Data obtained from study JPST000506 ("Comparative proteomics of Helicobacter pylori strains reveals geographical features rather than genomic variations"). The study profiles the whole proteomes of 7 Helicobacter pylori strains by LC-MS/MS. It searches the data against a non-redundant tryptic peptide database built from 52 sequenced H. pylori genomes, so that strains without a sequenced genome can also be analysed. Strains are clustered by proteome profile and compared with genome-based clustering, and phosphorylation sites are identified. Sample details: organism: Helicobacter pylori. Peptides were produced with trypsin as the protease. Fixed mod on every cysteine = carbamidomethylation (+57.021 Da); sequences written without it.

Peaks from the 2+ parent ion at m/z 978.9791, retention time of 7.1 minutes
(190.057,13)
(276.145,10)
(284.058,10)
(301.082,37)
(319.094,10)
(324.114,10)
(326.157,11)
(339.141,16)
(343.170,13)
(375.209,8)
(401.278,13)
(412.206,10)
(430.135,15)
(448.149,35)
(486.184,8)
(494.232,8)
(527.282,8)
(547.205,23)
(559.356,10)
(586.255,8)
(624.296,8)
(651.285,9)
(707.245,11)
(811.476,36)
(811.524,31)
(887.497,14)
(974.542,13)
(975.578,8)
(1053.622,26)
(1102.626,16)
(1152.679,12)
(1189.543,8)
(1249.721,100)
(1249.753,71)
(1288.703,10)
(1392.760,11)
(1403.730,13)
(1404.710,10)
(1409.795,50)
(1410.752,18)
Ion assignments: 276.15 = y2 | 375.21 = y3 | 559.36 = y5 | 651.29 = b6-H2O | 887.50 = y9 | 974.54 = y10 | 1102.63 = y12 | 1288.70 = y13 | 1403.73 = y14
ID: GVSYFDWGASGLASALVEK [0.90]
Modified residues: none; Elemental formula: C90H133N21O28; Explained intensity: 14%; Bonds covered: 8 of 18; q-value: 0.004; Neutral mass: 1955.944 Da; Order taken from the database: G1-F5, G8-A9, G11-S14, A15-L16, E18-K19